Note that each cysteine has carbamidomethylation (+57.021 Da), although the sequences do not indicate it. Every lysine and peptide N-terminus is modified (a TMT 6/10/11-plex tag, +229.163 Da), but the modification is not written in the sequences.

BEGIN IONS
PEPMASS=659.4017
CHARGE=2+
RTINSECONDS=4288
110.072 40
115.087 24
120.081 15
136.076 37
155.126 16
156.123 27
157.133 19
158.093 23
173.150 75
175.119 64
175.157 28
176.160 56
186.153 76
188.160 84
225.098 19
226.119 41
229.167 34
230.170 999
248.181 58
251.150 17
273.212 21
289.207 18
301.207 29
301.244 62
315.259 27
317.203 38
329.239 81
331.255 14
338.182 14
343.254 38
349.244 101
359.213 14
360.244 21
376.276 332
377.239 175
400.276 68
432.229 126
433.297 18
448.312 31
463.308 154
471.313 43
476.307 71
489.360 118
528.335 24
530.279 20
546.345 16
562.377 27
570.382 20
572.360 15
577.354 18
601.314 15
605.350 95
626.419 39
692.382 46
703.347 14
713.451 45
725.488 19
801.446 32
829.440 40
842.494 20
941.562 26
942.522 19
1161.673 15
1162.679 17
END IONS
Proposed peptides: {"FVESHLK": 0.99}
PTMs: only the fixed ones
Chemical formula: C56[13C]8H102N12[15N]2O15
Explained intensity: 58%
Cleavages seen: 6 of 6
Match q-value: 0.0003
Precursor neutral mass: 1316.789 Da
Peak labels: Imm-H = 110.072 | Imm-F = 120.081 | intact tag = 230.170 | int(SHL) = 338.182 | a1 = 349.244 | y1 = 376.276 | b1 = 377.239 | a2 = 448.312 | b2 = 476.307 | y2 = 489.360 | a3 = 577.354 | b3 = 605.350 | y3 = 626.419 | b4 = 692.382 | y4 = 713.451 | a5 = 801.446 | b5 = 829.440 | y5 = 842.494 | y6 = 941.562 | b6 = 942.522

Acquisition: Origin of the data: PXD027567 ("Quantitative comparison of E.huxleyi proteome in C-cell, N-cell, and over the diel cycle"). Sample from Emiliania huxleyi. Digestion of the proteins employed trypsin. Mass spectrometer Q Exactive HF, fragmentation HCD.